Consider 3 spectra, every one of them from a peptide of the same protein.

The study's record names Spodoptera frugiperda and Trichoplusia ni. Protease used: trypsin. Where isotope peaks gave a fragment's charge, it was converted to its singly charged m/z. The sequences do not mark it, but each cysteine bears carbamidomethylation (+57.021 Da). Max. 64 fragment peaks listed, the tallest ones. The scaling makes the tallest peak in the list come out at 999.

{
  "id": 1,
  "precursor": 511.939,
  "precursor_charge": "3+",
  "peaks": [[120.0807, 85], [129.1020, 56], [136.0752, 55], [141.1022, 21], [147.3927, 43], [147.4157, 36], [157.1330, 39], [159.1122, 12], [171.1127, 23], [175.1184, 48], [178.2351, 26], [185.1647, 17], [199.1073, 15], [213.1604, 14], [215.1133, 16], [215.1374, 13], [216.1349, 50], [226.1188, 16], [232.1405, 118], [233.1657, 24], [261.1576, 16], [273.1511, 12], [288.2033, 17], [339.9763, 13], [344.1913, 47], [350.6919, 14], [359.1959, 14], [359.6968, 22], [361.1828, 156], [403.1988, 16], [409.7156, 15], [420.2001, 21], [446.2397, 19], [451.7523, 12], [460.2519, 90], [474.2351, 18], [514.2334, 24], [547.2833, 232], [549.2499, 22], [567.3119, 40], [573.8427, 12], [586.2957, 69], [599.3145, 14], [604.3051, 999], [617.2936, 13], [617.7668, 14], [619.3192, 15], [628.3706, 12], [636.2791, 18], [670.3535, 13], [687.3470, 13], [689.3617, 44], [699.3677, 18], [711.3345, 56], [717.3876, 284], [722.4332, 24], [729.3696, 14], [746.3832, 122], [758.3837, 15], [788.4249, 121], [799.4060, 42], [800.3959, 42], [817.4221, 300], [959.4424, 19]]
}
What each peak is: y1 175.1184 | y2 232.1405 | y3 361.1828 | y4 460.2519 | y5 547.2833 | y6 604.3051 | y7 717.3876 | y7(2+) 359.1959 | y8 788.4249 | b2 216.1349 | b3 344.1913 | b6 599.3145 | b7 746.3832 | b8 817.4221 | y2-NH3 215.1133 | y6-H2O 586.2957 | b2-NH3 199.1073 | b8-H2O 799.4060 | b8-NH3 800.3959 | int(LG) 171.1127 | int(QP) 226.1188 | int(PTGF) 403.1988 | int(PTGFA) 474.2351 | immonium F 120.0807
Shortlist:
#1 SKQPTGFALGSVEGR - near certain, 99%

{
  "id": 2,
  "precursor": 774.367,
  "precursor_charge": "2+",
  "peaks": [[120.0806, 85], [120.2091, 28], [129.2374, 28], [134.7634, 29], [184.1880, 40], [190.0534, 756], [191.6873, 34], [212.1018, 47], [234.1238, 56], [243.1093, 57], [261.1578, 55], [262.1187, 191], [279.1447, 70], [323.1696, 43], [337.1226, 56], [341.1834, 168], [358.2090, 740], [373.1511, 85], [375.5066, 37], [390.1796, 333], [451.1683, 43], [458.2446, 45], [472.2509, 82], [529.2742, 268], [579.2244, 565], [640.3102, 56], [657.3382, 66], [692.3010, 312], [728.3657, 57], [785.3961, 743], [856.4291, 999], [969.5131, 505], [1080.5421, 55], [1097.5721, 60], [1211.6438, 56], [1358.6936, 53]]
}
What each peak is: y2 261.1578 | y3 358.2090 | y4 472.2509 | y5 529.2742 | y6 657.3382 | y7 728.3657 | y8 785.3961 | y9 856.4291 | y10 969.5131 | y11 1097.5721 | y13 1358.6936 | b1 190.0534 | b2 337.1226 | b3 451.1683 | b4 579.2244 | b5 692.3010 | y3-NH3 341.1834 | y6-NH3 640.3102 | y11-NH3 1080.5421 | int(NP) 212.1018 | int(FN-CO) 234.1238 | int(NQ) 243.1093 | int(FN) 262.1187 | int(FNQ) 390.1796 | immonium F 120.0806
Shortlist:
#1 [+42.0106]-M[+15.9949]FNQLAGAQGNPNK - near certain, 99%

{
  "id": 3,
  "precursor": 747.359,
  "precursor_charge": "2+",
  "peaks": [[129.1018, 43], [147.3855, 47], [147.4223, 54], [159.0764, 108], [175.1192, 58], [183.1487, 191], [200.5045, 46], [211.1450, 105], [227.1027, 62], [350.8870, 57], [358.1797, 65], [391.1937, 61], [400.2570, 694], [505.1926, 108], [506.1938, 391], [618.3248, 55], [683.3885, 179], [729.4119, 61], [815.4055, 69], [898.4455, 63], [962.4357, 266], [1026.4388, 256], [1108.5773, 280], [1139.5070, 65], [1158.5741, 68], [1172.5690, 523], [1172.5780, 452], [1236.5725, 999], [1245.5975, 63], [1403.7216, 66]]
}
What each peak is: y1 175.1192 | y3 391.1937 | y5 618.3248 | y8 1026.4388 | y10 1236.5725 | b2 159.0764 | y7-CH4SO 815.4055 | y8-CH4SO 962.4357 | y10-CH4SO 1172.5780 | int(PIM[+15.9949]) 358.1797
Shortlist:
#1 SAVPIM[+15.9949]NM[+15.9949]NLSER - near certain, 99%

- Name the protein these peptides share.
  mRNA export factor (LOC113494401, A0A7E5VJP8, Trichoplusia ni).

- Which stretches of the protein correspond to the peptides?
  MFNQLAGAQGNPNK (1-14), SAVPIMNMNLSER (144-156), SKQPTGFALGSVEGR (210-224).

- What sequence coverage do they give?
  12% of the protein: 42 of 350 residues.